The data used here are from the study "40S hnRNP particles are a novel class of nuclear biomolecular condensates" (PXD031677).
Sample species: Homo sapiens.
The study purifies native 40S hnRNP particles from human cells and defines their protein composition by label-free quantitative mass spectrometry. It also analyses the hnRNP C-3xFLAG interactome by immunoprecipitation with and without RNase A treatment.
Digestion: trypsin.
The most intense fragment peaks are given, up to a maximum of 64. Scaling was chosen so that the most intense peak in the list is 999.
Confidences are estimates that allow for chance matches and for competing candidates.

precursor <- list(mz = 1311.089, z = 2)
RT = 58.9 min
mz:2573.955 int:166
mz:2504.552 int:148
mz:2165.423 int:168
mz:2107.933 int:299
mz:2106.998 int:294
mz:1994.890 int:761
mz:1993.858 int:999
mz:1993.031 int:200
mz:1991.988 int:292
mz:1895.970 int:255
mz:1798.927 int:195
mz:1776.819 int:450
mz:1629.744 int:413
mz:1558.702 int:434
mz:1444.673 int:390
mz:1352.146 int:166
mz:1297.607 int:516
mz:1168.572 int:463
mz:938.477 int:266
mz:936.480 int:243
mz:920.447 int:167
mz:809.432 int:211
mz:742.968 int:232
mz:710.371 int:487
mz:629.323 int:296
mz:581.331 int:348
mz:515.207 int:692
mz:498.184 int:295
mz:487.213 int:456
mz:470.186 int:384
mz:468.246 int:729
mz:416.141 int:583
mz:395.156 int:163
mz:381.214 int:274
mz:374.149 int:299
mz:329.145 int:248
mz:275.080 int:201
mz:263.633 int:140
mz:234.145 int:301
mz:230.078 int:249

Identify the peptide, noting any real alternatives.
GENDVIGC[+57.0215]FANFETEEVELSFSK, probability 99%

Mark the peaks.
ND internal at 230.078, y2+ at 234.145, NDV internal at 329.145, y3+ at 381.214, b4+ at 416.141, y4+ at 468.246, a5+ at 487.213, b5-NH3+ at 498.184, b5+ at 515.207, y5+ at 581.331, y6+ at 710.371, y7+ at 809.432, y8+ at 938.477, y10+ at 1168.572, y11+ at 1297.607, y12+ at 1444.673, y13+ at 1558.702, y14+ at 1629.744, y15+ at 1776.819, y17+ at 1993.858, y18+ at 2106.998